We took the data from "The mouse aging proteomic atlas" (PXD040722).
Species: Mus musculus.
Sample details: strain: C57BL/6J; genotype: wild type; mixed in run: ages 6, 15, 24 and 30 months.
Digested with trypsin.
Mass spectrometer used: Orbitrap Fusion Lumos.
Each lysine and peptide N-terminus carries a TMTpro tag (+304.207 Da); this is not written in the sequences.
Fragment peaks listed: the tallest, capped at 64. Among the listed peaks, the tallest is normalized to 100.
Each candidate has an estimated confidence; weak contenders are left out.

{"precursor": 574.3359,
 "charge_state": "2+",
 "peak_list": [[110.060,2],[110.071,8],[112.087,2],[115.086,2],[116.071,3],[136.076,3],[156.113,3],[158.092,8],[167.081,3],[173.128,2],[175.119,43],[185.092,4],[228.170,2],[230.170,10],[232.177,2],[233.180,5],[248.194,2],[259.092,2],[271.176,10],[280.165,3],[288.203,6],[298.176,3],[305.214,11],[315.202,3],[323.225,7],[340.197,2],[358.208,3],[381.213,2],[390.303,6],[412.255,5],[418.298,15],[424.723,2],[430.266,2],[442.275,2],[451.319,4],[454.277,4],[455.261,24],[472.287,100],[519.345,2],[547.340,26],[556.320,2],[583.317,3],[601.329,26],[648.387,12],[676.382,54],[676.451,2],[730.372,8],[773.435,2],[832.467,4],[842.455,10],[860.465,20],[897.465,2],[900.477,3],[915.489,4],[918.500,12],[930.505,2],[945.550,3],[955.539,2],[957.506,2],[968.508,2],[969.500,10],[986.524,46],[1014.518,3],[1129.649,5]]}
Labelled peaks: 175.119 -> y1, 288.203 -> y2, 472.287 -> y4, 601.329 -> y5, 730.372 -> y6, 418.298 -> b1, 547.340 -> b2, 676.382 -> b3, 773.435 -> b4, 860.465 -> b5, 158.092 -> y1-NH3, 271.176 -> y2-NH3, 358.208 -> y3-NH3, 454.277 -> y4-H2O, 455.261 -> y4-NH3, 583.317 -> y5-H2O, 842.455 -> b5-H2O, 955.539 -> b6-H2O, 390.303 -> a1, 519.345 -> a2, 648.387 -> a3, 832.467 -> a5, 167.081 -> int. PS-H2O, 185.092 -> int. PS, 259.092 -> int. EE, 280.165 -> int. PSL-H2O, 298.176 -> int. PSL, 112.087 -> imm R-NH3, 305.214 -> cleaved tag
ID: LEEPSLR (confidence 99%)
Modified residues: only the fixed ones
Chemical formula: C44[13C]7H87N11[15N]2O16
Calculated monoisotopic mass: 1146.6569 Da
Matched intensity: 71%
Bond coverage: 6 of 6
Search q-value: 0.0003
Protein: Dynamin-1-like protein (Dnm1l, Q8K1M6)
Residues the ladder does not order: none